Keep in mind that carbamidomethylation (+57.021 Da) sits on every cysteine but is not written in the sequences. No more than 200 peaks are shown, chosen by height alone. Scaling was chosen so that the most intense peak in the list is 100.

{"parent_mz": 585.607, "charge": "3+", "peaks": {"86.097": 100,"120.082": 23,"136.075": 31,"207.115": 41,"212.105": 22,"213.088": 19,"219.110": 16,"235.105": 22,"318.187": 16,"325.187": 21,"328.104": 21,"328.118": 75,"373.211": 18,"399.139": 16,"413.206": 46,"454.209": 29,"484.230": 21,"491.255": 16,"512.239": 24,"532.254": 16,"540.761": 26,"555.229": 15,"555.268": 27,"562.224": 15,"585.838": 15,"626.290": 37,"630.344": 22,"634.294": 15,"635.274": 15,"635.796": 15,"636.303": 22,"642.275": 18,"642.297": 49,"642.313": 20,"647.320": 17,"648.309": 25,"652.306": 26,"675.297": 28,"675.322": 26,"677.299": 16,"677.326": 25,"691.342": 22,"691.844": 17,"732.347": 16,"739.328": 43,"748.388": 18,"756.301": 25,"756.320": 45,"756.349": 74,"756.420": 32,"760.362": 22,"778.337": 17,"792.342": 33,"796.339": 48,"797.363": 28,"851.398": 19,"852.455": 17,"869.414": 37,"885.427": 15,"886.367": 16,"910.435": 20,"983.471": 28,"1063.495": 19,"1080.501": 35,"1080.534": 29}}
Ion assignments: 454.209 y3 | 555.268 y4 | 642.297 y5 | 756.349 y6 | 869.414 y7 | 983.471 y8 | 1080.501 y9 | 540.761 y9²⁺ | 235.105 b2 | 562.224 b5 | 675.297 b6 | 851.398 y7-H2O | 1063.495 y9-NH3 | 532.254 y9-NH3²⁺ | 207.115 a2 | 325.187 IPN internal | 86.097 immonium L/I | 120.082 immonium F | 136.075 immonium Y
Sequences that fit:
1. YAPDDIPNINSTCFK | near certain
Modifications: only the fixed ones; Molecular formula: C77H115N19O26S; Backbone bonds with an ion: 9 of 14; Protein match: Afadin (AFDN, P55196); Position in protein: 858-872; Residues the ladder does not order: Y1-A2, P3-D5, C13-K15

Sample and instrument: The analysed material came from Homo sapiens. Shotgun proteome profiling of a human induced pluripotent stem cell line using a long monolithic silica C18 column without prefractionation. Replicate injections were measured to build a protein database; no experimental comparison is designed. Sample details: material: induced pluripotent stem cells; strain: 32R1-P32. The protein sample was treated with trypsin for digestion. The mass spectrometer was TripleTOF 5600.